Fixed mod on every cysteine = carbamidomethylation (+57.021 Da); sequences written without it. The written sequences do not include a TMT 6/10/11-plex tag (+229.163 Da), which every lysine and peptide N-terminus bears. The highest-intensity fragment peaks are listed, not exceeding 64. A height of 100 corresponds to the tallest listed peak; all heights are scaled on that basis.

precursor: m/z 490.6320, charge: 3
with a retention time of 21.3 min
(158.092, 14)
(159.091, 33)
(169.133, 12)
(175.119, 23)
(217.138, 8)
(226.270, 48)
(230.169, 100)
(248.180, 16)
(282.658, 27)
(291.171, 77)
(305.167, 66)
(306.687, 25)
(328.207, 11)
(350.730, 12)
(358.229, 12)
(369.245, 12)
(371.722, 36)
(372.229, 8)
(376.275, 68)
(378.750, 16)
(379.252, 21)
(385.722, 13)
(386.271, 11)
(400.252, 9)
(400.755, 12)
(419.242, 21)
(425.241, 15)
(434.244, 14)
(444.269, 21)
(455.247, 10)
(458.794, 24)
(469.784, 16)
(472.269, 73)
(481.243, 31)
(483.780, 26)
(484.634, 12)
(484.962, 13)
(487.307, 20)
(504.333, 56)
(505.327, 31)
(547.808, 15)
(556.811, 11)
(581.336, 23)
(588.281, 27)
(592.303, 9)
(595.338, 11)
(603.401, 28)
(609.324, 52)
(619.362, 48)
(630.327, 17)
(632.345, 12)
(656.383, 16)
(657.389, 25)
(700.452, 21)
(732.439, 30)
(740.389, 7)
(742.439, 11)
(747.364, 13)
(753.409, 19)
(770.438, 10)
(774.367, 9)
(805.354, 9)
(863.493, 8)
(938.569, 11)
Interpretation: RPEASPVQK, probability 0.99
Mods: only the fixed ones
Monoisotopic mass: 1468.8768 Da
Matched intensity: 33%
Cleavages seen: 6 of 8
Protein's organism: Homo sapiens
Measured neutral mass: 1468.874 Da
Marked peaks:
cleaved tag: 230.169
y1: 376.275
y2: 504.333
y3: 603.401
b7++: 483.780
b3++: 306.687
y4: 700.452
y2-NH3: 487.307
b5-NH3: 753.409
b8++: 547.808
b6-H2O++: 425.241
b6++: 434.244
prec-NH3+++: 484.962
b5++: 385.722
y4++: 350.730
prec-H2O+++: 484.634
b1: 386.271
b3-NH3: 595.338
a5: 742.439
b5: 770.438

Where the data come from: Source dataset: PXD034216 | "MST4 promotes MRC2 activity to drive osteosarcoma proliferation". The material is from Homo sapiens. Sample details: strain: SaOS-2; material: osteosarcoma cells; tmt mix: MST4 overexpression and empty vector control, three replicates each. Digestion protease: trypsin. Spectra from Orbitrap Fusion, fragmentation method HCD.